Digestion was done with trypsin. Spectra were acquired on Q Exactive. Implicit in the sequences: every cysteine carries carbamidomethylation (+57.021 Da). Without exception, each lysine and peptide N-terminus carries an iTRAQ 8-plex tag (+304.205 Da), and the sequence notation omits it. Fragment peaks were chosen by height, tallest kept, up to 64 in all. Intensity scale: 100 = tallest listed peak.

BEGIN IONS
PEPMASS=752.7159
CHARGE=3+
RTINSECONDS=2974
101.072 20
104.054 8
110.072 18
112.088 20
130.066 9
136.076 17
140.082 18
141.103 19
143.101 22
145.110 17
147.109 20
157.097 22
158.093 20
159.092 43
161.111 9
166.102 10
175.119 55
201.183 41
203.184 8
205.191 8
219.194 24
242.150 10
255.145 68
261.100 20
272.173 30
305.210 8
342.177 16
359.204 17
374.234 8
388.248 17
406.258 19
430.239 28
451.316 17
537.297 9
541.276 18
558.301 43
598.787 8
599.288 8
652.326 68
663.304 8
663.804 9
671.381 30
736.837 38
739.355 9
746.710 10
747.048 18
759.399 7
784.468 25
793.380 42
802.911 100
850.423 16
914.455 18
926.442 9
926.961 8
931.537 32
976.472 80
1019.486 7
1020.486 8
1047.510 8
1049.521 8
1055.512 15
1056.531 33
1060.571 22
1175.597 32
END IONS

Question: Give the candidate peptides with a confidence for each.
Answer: TMDSWRDEFLIQASPR
Reliability: very high
Other possibilities: -

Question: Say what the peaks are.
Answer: 101.072: immonium Q, 104.054: immonium M, 112.088: immonium R-NH3, 158.093: y1-NH3, 159.092: immonium W, 175.119: y1, 242.150: internal-IQ, 255.145: y2-NH3, 272.173: y2, 305.210: tag ion, 342.177: y3-NH3, 359.204: y3, 406.258: b1, 430.239: y4, 537.297: b2, 541.276: b6 2+, 558.301: y5, 598.787: b7 2+, 599.288: b7 2+ 13C, 652.326: b3, 663.304: b8 2+, 663.804: b8 2+ 13C, 671.381: y6, 736.837: b9 2+, 739.355: b4, 746.710: precursor-H2O 3+, 747.048: precursor-NH3 3+, 759.399: y12 2+, 784.468: y7, 793.380: b10 2+, 802.911: y13 2+, 931.537: y8, 1060.571: y9, 1175.597: y10